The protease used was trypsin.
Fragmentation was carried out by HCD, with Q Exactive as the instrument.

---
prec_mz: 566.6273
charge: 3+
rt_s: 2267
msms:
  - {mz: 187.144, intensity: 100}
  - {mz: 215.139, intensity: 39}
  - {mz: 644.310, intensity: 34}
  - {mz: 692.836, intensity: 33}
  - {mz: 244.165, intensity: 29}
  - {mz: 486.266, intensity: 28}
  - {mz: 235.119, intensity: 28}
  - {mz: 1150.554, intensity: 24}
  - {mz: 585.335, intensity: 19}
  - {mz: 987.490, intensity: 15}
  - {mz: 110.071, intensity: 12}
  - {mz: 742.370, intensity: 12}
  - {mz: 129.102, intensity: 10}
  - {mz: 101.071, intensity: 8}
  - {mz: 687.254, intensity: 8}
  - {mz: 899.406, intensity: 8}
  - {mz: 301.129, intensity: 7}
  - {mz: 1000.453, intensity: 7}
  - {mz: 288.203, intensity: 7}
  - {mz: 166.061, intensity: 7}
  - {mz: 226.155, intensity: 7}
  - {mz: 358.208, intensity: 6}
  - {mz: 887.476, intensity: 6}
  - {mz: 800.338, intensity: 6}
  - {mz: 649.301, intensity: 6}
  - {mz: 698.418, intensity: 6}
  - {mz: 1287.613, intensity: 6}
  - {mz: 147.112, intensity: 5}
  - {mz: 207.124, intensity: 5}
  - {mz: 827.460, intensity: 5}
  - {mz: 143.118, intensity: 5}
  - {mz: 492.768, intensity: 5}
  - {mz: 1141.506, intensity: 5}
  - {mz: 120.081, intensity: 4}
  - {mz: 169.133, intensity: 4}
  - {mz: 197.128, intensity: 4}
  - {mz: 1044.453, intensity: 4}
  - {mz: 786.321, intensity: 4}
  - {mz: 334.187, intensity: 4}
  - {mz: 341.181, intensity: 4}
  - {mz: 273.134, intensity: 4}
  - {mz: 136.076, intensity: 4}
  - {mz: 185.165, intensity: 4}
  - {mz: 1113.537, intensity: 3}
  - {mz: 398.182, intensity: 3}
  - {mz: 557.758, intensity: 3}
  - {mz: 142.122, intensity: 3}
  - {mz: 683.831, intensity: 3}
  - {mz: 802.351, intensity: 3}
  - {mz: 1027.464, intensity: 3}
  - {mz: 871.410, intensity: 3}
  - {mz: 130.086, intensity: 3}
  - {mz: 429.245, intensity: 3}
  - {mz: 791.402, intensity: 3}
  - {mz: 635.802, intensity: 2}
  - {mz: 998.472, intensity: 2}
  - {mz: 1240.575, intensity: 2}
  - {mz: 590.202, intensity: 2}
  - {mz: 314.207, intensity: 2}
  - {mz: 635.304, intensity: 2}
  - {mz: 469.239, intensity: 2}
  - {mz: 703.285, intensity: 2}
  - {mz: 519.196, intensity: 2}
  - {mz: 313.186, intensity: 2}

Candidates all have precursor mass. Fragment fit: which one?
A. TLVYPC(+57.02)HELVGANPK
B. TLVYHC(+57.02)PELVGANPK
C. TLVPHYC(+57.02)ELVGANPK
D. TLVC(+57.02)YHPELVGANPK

The answer is C. Matched b and y fragment ions: 15 for A, 15 for B, 19 for C and 15 for D.

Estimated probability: 0.99
Interpreted peaks:
- y1, 147.112
- y2, 244.165
- y3, 358.208
- y4, 429.245
- y5, 486.266
- y6, 585.335
- y7, 698.418
- y8, 827.460
- y9, 987.490
- y10, 1150.554
- y11, 1287.613
- y11²⁺, 644.310
- y12²⁺, 692.836
- y13²⁺, 742.370
- b2, 215.139
- b3, 314.207
- b7, 871.410
- b8, 1000.453
- b9, 1113.537
- y1-H2O, 129.102
- y1-NH3, 130.086
- y2-H2O, 226.155
- y3-NH3, 341.181
- y5-NH3, 469.239
- y11-H2O²⁺, 635.304
- y11-NH3²⁺, 635.802
- y12-H2O²⁺, 683.831
- b2-H2O, 197.128
- a2, 187.144
- PH-CO internal, 207.124
- PH internal, 235.119
- HY-CO internal, 273.134
- HY internal, 301.129
- VPH internal, 334.187
- PHY internal, 398.182
- HYC(+57.02)E internal, 590.202
- PHYC(+57.02)E internal, 687.254
- PHYC(+57.02)EL internal, 800.338
- immonium H, 110.071
- immonium Y, 136.076